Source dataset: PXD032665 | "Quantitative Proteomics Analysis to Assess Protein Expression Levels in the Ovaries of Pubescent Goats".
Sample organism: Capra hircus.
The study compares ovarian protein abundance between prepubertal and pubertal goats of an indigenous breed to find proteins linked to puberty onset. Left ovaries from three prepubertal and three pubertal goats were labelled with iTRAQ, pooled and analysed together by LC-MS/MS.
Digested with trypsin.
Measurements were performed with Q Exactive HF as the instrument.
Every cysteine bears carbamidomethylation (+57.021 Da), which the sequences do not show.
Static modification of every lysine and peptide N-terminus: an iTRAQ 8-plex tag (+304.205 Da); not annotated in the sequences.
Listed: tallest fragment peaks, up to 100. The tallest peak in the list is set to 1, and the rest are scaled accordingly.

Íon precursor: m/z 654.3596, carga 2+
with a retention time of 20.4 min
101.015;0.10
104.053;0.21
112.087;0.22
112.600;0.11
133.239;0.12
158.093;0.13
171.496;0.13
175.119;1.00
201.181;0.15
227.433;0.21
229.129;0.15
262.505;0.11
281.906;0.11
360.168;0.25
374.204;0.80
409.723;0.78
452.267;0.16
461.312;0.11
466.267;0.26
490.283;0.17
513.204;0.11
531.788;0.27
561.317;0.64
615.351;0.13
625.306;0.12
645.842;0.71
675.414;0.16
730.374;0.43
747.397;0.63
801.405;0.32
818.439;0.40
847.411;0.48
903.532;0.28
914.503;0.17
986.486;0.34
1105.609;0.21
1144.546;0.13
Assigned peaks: 175.119 -> y1+, 490.283 -> y4+, 561.317 -> y5+, 847.411 -> y8+, 461.312 -> b1+, 747.397 -> b4+, 374.204 -> b4++, 818.439 -> b5+, 409.723 -> b5++, 466.267 -> b6++, 531.788 -> b7++, 158.093 -> y1-NH3+, 229.129 -> y2-NH3+, 360.168 -> y3-NH3+, 615.351 -> b3-NH3+, 730.374 -> b4-NH3+, 801.405 -> b5-NH3+, 914.503 -> b6-NH3+, 645.842 -> precursor-NH3++, 104.053 -> immonium M, 112.087 -> immonium R-NH3
Possible sequences:
#1 RGNDAIMAR, probability 0.98
Chemical formula: C46[13C]7H94N19[15N]O16S | Precursor mass error: -2.8 ppm | Cleavages seen: 6 of 8 | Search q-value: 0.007 | Observed mass: 1306.705 Da